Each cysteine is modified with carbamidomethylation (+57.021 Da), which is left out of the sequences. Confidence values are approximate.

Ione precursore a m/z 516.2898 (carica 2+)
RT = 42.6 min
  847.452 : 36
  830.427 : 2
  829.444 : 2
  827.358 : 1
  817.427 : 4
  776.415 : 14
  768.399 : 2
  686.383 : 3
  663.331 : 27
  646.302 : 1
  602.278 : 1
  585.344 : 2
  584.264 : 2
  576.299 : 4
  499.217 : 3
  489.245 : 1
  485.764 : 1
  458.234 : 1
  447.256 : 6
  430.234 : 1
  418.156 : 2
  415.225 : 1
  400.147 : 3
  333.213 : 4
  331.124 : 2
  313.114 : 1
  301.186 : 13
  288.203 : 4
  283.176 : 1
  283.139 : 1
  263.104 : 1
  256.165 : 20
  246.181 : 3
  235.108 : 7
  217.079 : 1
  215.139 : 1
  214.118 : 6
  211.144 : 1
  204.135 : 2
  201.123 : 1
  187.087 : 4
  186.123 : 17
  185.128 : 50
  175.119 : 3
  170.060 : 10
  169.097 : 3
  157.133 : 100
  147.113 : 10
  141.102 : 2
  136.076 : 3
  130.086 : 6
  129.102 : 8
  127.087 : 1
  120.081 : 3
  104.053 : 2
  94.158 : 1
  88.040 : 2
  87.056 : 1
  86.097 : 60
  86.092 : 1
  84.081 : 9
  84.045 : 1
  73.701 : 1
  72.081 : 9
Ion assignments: y1 147.113 | y2 246.181 | y3 333.213 | y4 447.256 | y5 576.299 | y6 663.331 | y7 776.415 | y8 847.452 | b2 185.128 | b3 256.165 | y1-H2O 129.102 | y1-NH3 130.086 | y4-NH3 430.234 | y6-NH3 646.302 | y8-H2O 829.444 | y8-NH3 830.427 | y8-H2O++ 415.225 | a2 157.133 | int. LS 201.123 | int. SEN-H2O 313.114 | int. SEN 331.124 | int. SENS 418.156 | immonium V 72.081 | immonium E-H2O 84.045 | immonium K-NH3 84.081 | immonium L/I 86.097 | immonium N 87.056
ID: AIALSENSVK
ID confidence: near certain, 99%
Chemical formula: C44H78N12O16
Error: -0.8 ppm
Bonds covered: 8 of 9
Protein match: Cytidine/deoxycytidylate deaminase family protein (PBR_0962, D8DXB5)
Order not shown by the fragments: A1-I2

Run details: Taxonomy: Segatella baroniae B14. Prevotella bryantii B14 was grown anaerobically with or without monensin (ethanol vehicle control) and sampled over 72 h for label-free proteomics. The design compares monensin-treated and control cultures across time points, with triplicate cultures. Conditions of this sample: strain: B14; material: cells; medium: M2-B. Enzyme used for proteolysis: trypsin. Peptides were fragmented with HCD and the spectra were recorded on Q Exactive HF.